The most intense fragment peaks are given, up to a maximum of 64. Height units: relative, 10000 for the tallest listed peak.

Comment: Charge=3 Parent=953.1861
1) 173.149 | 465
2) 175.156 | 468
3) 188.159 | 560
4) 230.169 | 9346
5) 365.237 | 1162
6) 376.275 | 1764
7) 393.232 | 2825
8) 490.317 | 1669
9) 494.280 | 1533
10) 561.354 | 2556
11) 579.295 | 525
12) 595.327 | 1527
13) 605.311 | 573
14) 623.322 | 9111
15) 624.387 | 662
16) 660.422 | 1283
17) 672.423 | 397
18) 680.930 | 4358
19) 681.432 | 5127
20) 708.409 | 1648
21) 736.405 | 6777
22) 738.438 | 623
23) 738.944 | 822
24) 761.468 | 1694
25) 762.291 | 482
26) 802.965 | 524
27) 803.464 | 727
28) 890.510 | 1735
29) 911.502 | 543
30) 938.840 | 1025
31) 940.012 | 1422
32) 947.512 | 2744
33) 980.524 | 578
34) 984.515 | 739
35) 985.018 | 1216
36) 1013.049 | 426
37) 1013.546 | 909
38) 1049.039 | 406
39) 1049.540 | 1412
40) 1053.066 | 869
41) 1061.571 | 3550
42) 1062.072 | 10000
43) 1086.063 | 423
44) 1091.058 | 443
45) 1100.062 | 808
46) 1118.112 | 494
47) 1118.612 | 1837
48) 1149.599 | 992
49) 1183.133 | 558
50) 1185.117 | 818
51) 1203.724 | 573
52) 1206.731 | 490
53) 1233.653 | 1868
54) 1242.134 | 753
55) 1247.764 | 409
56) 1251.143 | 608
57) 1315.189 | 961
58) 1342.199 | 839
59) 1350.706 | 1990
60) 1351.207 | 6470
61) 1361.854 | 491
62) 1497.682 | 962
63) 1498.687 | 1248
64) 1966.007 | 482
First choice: [TMT6plex]-YTELPFGSEEDLK[TMT6plex]ETVANK[TMT6plex], high
Molecular formula: C120[13C]12H208N25[15N]3O41
Theoretical neutral mass: 2856.5365 Da
Mass error: -0.0 ppm
Protein's organism: Felis catus
Residues the ladder does not order: G7-E9
Matched peaks:
m/z 376.275: y1
m/z 490.317: y2
m/z 561.354: y3
m/z 660.422: y4
m/z 761.468: y5
m/z 890.510: y6
m/z 1247.764: y7
m/z 624.387: y7(2+)
m/z 680.930: y8(2+)
m/z 738.438: y9(2+)
m/z 802.965: y10(2+)
m/z 1013.049: y14(2+)
m/z 1061.571: y15(2+)
m/z 1118.112: y16(2+)
m/z 393.232: b1
m/z 494.280: b2
m/z 623.322: b3
m/z 736.405: b4
m/z 980.524: b6
m/z 1497.682: b11
m/z 984.515: b13(2+)
m/z 1049.039: b14(2+)
m/z 1053.066: y15-NH3(2+)
m/z 605.311: b3-H2O
m/z 1091.058: b15-NH3(2+)
m/z 365.237: a1
m/z 595.327: a3
m/z 708.409: a4
m/z 947.512: parent-NH3(3+)
m/z 230.169: intact tag
m/z 681.432: y8(2+)+i
m/z 738.944: y9(2+)+i
m/z 803.464: y10(2+)+i
m/z 985.018: b13(2+)+i
m/z 1013.546: y14(2+)+i
m/z 1498.687: b11+i

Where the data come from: Biological source: Felis catus. Experimental condition: material: kidney cortex. Protein cleavage by trypsin. The measurements were made on Orbitrap Fusion Lumos.